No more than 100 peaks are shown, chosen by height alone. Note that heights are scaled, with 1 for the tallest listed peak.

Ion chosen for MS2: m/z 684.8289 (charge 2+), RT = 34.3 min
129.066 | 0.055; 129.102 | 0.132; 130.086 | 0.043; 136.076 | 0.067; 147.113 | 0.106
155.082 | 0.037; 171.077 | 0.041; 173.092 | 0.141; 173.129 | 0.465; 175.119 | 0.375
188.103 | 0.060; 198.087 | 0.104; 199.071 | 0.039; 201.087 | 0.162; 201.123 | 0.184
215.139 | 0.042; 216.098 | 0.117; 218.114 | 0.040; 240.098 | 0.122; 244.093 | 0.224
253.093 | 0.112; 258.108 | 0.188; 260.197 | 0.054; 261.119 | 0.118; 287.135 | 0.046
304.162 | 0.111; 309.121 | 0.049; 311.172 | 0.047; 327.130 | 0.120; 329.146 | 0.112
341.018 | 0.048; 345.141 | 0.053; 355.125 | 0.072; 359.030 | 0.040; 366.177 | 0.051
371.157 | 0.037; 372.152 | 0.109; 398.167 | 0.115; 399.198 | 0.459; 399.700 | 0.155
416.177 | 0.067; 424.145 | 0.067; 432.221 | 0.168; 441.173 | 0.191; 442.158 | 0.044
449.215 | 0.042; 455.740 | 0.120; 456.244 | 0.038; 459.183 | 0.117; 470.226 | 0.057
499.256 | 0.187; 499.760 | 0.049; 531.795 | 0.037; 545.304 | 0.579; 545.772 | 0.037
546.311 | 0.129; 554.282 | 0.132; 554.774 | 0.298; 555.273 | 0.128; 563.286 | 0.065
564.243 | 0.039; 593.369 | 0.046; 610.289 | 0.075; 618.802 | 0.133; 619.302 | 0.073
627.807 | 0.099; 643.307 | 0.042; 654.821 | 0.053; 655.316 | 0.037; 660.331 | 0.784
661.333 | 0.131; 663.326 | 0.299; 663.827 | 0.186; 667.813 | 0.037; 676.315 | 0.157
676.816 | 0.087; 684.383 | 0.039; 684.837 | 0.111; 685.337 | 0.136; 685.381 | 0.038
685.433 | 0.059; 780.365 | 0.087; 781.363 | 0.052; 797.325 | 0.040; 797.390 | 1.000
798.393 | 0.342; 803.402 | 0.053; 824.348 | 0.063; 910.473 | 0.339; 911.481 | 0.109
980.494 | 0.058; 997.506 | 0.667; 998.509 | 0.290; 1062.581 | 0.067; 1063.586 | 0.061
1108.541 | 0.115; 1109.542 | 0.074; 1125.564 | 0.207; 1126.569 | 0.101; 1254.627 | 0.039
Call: [Carbamyl]-AEQSLHDLQER - 99%
Modifications: carbamylation on the N-terminus; Theoretical neutral mass: 1367.6430 Da; Cleavages seen: 10 of 10; Observed mass: 1367.643 Da; Order not fixed by the main ion series: none
Fragment annotation: y1 (175.119); y2 (304.162); y3 (432.221); y4 (545.304); y5 (660.331); y6 (797.390); y6++ (399.198); y7 (910.473); y7++ (455.740); y8 (997.506); y8++ (499.256); y9 (1125.564); y9++ (563.286); y10++ (627.807); b2 (244.093); b3 (372.152); b4 (459.183); b7 (824.348); y2-NH3 (287.135); y5-NH3 (643.307); y6-NH3 (780.365); y9-NH3 (1108.541); y9-H2O++ (554.282); y9-NH3++ (554.774); y10-H2O++ (618.802); b3-NH3 (355.125); b4-H2O (441.173); b4-NH3 (442.158); a2 (216.098); parent-NH3++ (676.315); internal-SL-CO (173.129); internal-SL (201.123); internal-EQ-H2O (240.098); internal-HD (253.093); internal-EQ (258.108); internal-EQS-H2O (327.130); internal-EQS (345.141); internal-LHD (366.177); y6++ M+1 (399.700); y7++ M+1 (456.244); y8++ M+1 (499.760); y4 M+1 (546.311); y9-NH3++ M+1 (555.273); y10-H2O++ M+1 (619.302); y5 M+1 (661.333); parent-NH3++ M+1 (676.816); y6-NH3 M+1 (781.363); y6 M+1 (798.393); y7 M+1 (911.481); y8 M+1 (998.509); y9-NH3 M+1 (1109.542); y9 M+1 (1126.569)

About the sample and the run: Biological source: Homo sapiens. Sample details: clinical group: histologically normal; time: adult; material: monocytes; extract: basic reversed-phase peptide fractionation; method: basic reversed-phase fractionation, LTQ Orbitrap Elite; fraction: 12. Digestion enzyme: trypsin. Fragmentation was carried out by HCD.